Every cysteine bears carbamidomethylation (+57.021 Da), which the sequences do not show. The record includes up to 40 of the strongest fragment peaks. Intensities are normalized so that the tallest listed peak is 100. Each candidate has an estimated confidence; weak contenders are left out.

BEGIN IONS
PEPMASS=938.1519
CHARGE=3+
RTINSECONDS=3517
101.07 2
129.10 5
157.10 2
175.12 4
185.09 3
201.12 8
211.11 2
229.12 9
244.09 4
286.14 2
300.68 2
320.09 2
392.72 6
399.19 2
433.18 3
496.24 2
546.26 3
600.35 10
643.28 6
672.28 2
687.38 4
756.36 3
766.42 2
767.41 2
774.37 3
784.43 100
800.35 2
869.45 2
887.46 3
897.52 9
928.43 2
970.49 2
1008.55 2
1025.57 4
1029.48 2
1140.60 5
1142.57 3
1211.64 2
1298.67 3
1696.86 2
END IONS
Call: EVLGDM(+15.99)LLTKPTEASADQLPSPSQLR, near certain
Molecular formula: C120H202N32O43S
Precursor error: +0.5 ppm
Explained intensity: 92%
Backbone bonds with an ion: 13 of 25
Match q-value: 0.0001
Protein's organism: Mus musculus
Precursor neutral mass: 2811.434 Da
Fragment assignments: 175.12 y1; 600.35 y5; 300.68 y5(2+); 687.38 y6; 784.43 y7; 392.72 y7(2+); 897.52 y8; 1025.57 y9; 1140.60 y10; 1211.64 y11; 1298.67 y12; 1696.86 y16; 229.12 b2; 774.37 b7; 887.46 b8; 766.42 y7-H2O; 767.41 y7-NH3; 1008.55 y9-NH3; 211.11 b2-H2O; 496.24 b5-H2O; 643.28 b6-H2O; 756.36 b7-H2O; 869.45 b8-H2O; 970.49 b9-H2O; 201.12 a2; 157.10 internal PS-CO; 185.09 internal PS; 244.09 internal DQ; 286.14 internal LGD; 320.09 internal GDM(+15.99); 399.19 internal PTEA; 433.18 internal LGDM(+15.99); 101.07 imm(Q)

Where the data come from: Organism: Mus musculus. Sample conditions: strain: T. gondii ME49 expressing GFP and luciferase; material: bone marrow-derived dendritic cells; treatment: Toxoplasma gondii infection; time: 2 h post-infection. Protease for the digest: trypsin. Data were collected with HCD fragmentation on Q Exactive HF.